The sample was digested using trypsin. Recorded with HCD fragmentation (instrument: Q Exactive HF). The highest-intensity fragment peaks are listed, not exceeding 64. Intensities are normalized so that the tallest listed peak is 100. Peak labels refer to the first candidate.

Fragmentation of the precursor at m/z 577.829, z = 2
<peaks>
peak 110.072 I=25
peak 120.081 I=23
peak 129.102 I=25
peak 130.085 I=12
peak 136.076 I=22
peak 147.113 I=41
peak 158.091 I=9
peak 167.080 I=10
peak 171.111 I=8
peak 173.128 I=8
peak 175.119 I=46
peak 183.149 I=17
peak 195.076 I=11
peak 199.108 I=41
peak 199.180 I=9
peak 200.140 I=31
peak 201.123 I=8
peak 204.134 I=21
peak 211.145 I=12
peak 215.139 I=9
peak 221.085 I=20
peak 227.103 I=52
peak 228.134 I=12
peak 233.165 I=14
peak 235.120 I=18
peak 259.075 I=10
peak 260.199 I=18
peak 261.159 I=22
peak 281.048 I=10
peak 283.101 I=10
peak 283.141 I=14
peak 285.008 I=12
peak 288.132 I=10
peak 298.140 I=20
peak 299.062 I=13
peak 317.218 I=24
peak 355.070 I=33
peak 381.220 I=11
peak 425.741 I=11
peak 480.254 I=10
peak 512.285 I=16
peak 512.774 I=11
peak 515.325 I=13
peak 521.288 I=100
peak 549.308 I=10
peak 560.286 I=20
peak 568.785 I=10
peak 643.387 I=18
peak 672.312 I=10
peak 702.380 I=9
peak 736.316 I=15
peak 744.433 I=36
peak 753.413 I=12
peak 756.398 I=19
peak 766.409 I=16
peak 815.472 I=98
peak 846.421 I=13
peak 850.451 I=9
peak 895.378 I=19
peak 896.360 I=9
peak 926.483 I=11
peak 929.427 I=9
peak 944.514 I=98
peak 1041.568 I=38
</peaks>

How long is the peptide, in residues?
Number of residues: 10.

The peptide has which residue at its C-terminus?
Arginine, i.e. R.

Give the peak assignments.
158.091 y1-NH3, 175.119 y1, 183.149 a2, 211.145 b2, 298.140 int(PEA), 512.285 y9-H2O 2+, 512.774 y9-NH3 2+, 515.325 y4, 521.288 y9 2+, 643.387 y5, 744.433 y6, 815.472 y7, 944.514 y8, 1041.568 y9

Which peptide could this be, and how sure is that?
IPEATQQVLR
Match confidence: near certain
Alternatives: none found

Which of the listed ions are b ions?
b2.

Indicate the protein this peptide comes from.
tissue kallikrein (KLK14, A0AAA9SDM5), residues 90 to 99.